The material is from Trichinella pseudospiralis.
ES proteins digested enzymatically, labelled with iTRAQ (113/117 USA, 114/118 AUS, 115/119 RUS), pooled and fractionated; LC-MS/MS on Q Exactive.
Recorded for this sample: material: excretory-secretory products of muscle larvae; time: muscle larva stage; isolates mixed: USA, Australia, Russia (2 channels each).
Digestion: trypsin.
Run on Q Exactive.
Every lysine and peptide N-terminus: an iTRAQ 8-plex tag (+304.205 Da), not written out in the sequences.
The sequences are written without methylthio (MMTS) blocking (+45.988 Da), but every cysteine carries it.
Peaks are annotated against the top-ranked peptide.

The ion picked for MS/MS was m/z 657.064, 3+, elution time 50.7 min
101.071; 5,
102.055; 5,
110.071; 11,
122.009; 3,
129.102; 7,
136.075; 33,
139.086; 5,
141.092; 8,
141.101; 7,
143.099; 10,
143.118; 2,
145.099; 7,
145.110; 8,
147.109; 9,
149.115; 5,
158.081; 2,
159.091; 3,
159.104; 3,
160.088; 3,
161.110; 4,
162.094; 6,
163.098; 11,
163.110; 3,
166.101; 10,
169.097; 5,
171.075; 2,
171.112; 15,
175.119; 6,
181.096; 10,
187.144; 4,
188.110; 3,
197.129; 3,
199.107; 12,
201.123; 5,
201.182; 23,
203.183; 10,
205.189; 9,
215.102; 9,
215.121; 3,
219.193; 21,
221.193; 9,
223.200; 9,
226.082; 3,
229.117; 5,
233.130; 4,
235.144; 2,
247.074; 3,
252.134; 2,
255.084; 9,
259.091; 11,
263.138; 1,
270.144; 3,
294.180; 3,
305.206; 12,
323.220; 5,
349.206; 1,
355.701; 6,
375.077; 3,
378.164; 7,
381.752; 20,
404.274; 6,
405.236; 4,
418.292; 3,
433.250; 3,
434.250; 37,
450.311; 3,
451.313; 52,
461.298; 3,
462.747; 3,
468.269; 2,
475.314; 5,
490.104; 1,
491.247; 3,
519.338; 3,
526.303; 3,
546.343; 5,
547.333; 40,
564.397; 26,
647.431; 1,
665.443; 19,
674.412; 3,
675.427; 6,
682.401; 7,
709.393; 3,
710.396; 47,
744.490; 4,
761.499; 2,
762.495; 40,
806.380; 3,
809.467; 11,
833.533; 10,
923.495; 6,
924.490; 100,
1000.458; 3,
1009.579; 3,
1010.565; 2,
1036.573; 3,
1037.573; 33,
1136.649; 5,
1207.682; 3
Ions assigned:
102.055 → imm E
136.075 → imm Y
141.101 → AP-CO internal
143.118 → VA-CO internal
169.097 → AP internal
171.112 → VA internal
181.096 → PT-H2O internal
199.107 → PT internal
201.123 → DL-CO internal
215.102 → VD internal
229.117 → DL internal
235.144 → YV-CO internal
252.134 → APT-H2O internal
263.138 → YV internal
270.144 → APT internal
378.164 → YVD internal
381.752 → y4^2+
434.250 → b1
451.313 → y1
491.247 → LYVD internal
519.338 → a2
547.333 → b2
564.397 → y2
647.431 → y3-H2O
665.443 → y3
682.401 → a3
710.396 → b3
744.490 → y4-H2O
762.495 → y4
809.467 → b4
833.533 → y5
924.490 → b5
1009.579 → a6
1037.573 → b6
1136.649 → b7
1207.682 → b8
Interpretation: ELYVDLVAPTLK
Confidence in the match: very high
Alternative assignments: none close
Modified residues: only the fixed ones
Bonds covered: 11 of 11
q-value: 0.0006
Neutral mass: 1968.170 Da